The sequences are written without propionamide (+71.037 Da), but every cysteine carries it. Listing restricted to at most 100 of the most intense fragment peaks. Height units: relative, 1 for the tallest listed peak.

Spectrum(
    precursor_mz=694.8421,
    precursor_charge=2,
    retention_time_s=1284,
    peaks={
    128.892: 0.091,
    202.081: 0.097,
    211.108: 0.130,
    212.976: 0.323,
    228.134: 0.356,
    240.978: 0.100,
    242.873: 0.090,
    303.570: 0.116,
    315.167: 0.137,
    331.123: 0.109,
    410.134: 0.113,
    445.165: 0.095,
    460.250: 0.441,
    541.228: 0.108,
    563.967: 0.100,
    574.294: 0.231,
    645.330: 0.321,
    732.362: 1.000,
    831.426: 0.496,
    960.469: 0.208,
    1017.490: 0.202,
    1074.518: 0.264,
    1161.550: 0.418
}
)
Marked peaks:
- y4+, 460.250
- y5+ +N, 574.294
- y6+ +A, 645.330
- y7+ +S, 732.362
- y8+ +V, 831.426
- y9+ +E, 960.469
- y10+ +G, 1017.490
- y11+ +G, 1074.518
- y12+ +S, 1161.550
- b2+ +IN, 228.134
- b3+ +S, 315.167
- b2-NH3+, 211.108
- b6-NH3+, 541.228
- NS internal, 202.081
- SGGE internal, 331.123
Possible peptides:
  INSGGEVSANPTSR (confidence 99%)
PTMs: none; Molecular formula: C55H93N19O23; Monoisotopic mass: 1387.6692 Da; Explained intensity: 81%; Cleavages seen: 9 of 13; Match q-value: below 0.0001

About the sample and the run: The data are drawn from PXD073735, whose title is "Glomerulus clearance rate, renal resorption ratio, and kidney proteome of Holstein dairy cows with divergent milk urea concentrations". The sample was taken from Bos taurus. Sample conditions: strain: German Holstein; material: kidney cortex and medulla; medium: total mixed ration, 15% crude protein. The proteins were cleaved with trypsin. For these measurements the instrument was Q Exactive HF.